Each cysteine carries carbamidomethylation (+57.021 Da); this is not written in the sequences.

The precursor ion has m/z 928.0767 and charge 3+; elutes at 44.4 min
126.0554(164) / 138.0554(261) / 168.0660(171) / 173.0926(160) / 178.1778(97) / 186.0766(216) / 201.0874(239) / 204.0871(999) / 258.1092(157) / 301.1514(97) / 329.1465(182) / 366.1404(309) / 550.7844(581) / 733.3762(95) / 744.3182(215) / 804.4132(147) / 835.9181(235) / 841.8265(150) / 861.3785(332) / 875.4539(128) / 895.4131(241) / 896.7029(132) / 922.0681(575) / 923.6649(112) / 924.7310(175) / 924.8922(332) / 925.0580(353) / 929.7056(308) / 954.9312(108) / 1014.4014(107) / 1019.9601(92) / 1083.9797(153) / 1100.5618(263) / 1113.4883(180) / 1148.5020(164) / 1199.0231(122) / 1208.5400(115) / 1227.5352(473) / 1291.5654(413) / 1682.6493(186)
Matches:
- AEGAGTEEEGT(ph)PKESEPQAAADATEVK [0.85]
- another sequence or form [0.15]
PTMs: phosphorylation on T11
Molecular formula: C110H177N30O52P
Intensity explained: 56%
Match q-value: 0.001
From protein: Brain acid soluble protein 1 (Basp1, Q91XV3)
Species: Mus musculus
Observed mass: 2781.208 Da
Peak identities:
m/z 173.0926: a2
m/z 201.0874: b2
m/z 258.1092: b3
m/z 301.1514: a4
m/z 329.1465: b4
m/z 550.7844: y11^2
m/z 733.3762: y7
m/z 804.4132: y8
m/z 835.9181: y16^2
m/z 841.8265: b16^2
m/z 861.3785: y25^3
m/z 875.4539: y9
m/z 895.4131: precursor-H3PO4^3
m/z 922.0681: precursor-H2O^3
m/z 954.9312: y18^2
m/z 1014.4014: b11-H3PO4
m/z 1083.9797: y20^2
m/z 1100.5618: y11
m/z 1148.5020: y21^2
m/z 1199.0231: y22^2
m/z 1227.5352: y23^2
m/z 1291.5654: y25^2
m/z 1682.6493: b16

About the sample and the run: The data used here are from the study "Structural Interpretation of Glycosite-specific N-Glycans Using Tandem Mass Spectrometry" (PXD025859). The sample: organism: Mus musculus; material: brain; treatment: sialidase. The proteins underwent trypsin digestion. For these measurements the instrument was Orbitrap Fusion Lumos and fragmentation was done by HCD.